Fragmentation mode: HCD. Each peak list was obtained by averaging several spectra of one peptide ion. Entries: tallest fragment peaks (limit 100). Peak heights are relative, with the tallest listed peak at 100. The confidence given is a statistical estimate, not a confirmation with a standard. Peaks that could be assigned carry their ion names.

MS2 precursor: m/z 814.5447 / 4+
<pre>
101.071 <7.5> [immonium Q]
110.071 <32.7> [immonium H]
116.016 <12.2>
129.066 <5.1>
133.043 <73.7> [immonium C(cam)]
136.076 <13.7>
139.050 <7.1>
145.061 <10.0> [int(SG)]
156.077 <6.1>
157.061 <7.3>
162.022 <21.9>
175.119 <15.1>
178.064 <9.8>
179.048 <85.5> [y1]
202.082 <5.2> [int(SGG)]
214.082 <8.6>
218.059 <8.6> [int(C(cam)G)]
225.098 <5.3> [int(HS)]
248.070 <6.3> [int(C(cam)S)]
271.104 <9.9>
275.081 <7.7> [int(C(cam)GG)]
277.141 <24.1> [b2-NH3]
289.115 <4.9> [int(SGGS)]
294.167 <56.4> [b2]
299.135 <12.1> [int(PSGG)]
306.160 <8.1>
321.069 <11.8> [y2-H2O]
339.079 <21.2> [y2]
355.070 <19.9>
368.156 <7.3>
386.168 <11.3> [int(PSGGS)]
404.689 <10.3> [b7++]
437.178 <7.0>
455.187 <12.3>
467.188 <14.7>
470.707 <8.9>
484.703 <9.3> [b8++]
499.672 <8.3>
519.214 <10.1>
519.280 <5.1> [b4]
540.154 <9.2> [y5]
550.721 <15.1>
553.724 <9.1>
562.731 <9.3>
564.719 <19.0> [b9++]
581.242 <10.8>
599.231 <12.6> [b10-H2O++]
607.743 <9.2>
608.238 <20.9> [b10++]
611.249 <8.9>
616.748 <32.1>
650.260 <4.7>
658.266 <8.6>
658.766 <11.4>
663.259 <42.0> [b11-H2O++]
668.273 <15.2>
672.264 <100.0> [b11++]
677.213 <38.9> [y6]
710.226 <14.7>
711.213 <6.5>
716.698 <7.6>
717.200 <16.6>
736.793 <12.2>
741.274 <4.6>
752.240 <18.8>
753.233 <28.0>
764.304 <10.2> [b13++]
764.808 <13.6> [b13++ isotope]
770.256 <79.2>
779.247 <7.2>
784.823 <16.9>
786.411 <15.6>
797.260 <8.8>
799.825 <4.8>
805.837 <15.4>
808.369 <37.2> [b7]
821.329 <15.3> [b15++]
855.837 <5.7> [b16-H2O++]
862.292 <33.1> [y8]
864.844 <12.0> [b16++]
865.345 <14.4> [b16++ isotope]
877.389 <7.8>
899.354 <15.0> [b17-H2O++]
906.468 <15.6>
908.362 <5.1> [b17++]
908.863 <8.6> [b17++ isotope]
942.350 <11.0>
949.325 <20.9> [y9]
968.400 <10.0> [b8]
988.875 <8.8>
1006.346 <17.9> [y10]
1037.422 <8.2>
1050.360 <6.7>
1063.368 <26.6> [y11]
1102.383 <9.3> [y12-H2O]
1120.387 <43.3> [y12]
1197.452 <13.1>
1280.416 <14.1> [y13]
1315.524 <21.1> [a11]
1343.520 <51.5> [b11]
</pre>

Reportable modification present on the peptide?
Yes, the following: carbamidomethylation on C8, carbamidomethylation on C9, carbamidomethylation on C18, carbamidomethylation on C19, carbamidomethylation on C30 and carbamidomethylation on C31.

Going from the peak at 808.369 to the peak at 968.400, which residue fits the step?
Observed 160.031, residue mass 160.031, matched to cysteine (C) with carbamidomethylation.

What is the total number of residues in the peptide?
Residue count: 31.

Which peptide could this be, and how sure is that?
HRPQSSDC(cam)C(cam)SQPSGGSSC(cam)C(cam)GGGSGQHSGGC(cam)C(cam)
Match probability: 99%
Runners-up: none

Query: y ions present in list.
y1, y2, y5, y6, y8, y9, y10, y11, y12 and y13.